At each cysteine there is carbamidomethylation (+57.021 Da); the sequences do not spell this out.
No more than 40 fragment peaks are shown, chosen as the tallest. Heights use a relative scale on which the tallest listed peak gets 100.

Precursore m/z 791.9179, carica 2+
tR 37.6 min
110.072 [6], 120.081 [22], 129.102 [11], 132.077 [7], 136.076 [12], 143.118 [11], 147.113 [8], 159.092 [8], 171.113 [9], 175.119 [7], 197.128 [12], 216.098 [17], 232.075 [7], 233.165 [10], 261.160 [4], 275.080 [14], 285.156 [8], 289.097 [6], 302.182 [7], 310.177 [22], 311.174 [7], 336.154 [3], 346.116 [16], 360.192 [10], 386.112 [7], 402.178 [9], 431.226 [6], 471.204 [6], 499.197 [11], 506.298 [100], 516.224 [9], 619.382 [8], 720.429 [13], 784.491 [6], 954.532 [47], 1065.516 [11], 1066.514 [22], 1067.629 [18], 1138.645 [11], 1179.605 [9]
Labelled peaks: 129.10: y1-H2O | 136.08: Imm-Y | 143.12: a2 | 147.11: y1 | 171.11: b2 | 197.13: PV internal | 232.08: CA internal | 275.08: NC internal | 285.16: b3 | 310.18: y2 | 336.15: YAT internal | 346.12: NCA internal | 360.19: PVY internal | 499.20: b5-NH3 | 506.30: y4 | 516.22: b5 | 619.38: y5 | 720.43: y6 | 954.53: y8 | 1138.65: y10
Interpretation: GLNCAIYATIPVYK
Estimated confidence: 99%
PTMs: only the fixed ones | Calculated mass: 1581.8225 Da | Explained intensity: 64% | Bonds covered: 10 of 13 | Protein match: Cleavage and polyadenylation specificity factor subunit 2 (CPSF2, Q9P2I0) | Position in protein: 79-92 | Precursor neutral mass: 1581.821 Da | Residues whose order the peaks leave open: G1-L2, Y7-A8, P11-V12

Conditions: The biological source of the sample is Homo sapiens. The sample: run type: fraction series; strain: MHCC97H; material: cells; health: hepatocellular carcinoma; method: Q Exactive, data-dependent LC-MS/MS; fraction: fraction 14. Fragmentation used: HCD.